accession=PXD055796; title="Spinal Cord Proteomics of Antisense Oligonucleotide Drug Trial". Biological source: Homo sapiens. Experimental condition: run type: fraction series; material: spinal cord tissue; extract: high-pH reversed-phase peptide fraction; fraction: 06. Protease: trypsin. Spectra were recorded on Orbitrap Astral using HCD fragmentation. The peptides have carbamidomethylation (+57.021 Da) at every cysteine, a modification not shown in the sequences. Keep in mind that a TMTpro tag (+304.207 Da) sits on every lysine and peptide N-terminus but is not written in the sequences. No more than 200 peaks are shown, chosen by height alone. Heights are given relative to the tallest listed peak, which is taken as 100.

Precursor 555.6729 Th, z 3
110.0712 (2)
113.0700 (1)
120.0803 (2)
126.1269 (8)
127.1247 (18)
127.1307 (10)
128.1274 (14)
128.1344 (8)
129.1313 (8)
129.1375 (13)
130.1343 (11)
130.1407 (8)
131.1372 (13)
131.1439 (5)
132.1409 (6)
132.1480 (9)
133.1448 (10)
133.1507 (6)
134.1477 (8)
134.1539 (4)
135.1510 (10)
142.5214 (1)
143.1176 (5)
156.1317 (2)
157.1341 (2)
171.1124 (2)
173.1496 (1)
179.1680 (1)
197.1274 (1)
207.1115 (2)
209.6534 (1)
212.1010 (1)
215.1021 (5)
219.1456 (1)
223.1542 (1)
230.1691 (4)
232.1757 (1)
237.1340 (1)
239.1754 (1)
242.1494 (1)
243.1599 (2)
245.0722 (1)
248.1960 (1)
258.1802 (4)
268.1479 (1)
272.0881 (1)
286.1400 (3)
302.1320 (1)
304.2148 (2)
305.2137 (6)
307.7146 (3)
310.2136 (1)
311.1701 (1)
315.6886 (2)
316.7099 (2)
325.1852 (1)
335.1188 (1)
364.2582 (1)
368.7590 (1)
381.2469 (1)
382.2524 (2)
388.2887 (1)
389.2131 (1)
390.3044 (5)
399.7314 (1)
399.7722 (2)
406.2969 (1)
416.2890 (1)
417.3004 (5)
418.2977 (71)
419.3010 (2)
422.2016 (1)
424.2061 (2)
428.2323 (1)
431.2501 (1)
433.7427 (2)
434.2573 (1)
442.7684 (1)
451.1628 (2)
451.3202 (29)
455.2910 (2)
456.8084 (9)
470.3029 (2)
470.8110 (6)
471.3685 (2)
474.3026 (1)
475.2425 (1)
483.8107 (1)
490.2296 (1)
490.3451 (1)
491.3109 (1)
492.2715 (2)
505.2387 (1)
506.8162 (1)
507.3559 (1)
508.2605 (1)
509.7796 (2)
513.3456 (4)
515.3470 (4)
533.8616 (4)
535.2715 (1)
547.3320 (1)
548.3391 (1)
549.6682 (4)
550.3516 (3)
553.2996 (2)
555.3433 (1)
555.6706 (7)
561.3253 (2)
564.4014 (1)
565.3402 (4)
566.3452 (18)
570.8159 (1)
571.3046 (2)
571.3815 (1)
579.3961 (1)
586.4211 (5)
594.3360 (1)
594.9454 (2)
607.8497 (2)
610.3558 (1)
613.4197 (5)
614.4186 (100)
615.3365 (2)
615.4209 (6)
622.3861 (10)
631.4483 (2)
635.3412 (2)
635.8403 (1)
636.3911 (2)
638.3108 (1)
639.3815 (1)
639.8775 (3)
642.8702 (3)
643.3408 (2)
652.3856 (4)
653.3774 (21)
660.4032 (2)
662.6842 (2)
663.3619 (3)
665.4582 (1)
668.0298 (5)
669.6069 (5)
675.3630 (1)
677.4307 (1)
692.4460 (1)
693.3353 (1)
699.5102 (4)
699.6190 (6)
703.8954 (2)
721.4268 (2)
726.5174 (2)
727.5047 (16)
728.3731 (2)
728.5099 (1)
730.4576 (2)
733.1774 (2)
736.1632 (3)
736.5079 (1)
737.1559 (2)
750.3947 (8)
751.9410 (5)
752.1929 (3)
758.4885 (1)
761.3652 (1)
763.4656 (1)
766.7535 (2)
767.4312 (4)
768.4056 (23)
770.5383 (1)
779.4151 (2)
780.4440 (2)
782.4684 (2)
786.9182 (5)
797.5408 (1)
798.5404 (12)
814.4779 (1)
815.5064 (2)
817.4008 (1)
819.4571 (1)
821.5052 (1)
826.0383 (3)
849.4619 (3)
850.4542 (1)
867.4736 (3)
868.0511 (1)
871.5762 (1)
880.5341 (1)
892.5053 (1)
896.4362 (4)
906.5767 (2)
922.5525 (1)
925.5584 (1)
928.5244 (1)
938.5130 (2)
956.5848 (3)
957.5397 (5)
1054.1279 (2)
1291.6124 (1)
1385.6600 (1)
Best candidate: IPVIAVDSDK [0.99]
Modifications: only the fixed ones
Bond coverage: 9 of 9
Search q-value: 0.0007
Source protein: Peroxisomal bifunctional enzyme (EHHADH, Q08426)
Protein positions: 321-330
Precursor neutral mass: 1663.997 Da
Order not shown by the fragments: none
Fragment ions: b3 (614.42) | b1 (418.30) | y1 (451.32) | y4 (768.41) | y3 (653.38) | y2 (566.35) | reporter (127.12) | b4 (727.50) | reporter (128.13) | reporter (131.14) | reporter (129.14) | b5 (798.54) | reporter (130.13) | reporter (135.15) | reporter (133.14) | reporter (127.13) | reporter (132.15) | reporter (129.13) | reporter (130.14) | reporter (134.15) | y4-H2O (750.39) | reporter (128.13) | reporter (126.13) | prec+++ (555.67) | reporter (132.14) | reporter (133.15) | tag ion (305.21) | b3 isotope (615.42) | internal VD (215.10) | internal AV-CO (143.12) | a1 (390.30) | a3 (586.42) | reporter (131.14) | a4 (699.51) | prec-H2O+++ (549.67) | b2 (515.35) | reporter (134.15) | y5-H2O (849.46) | y5 (867.47) | internal AVD (286.14) | y6 (938.51) | b1 isotope (419.30) | internal AV (171.11) | internal PVIA (381.25) | internal PVI (310.21) | y2-H2O (548.34) | b4 isotope (728.51) | internal PV (197.13) | internal VDS (302.13) | y5-NH3 (850.45)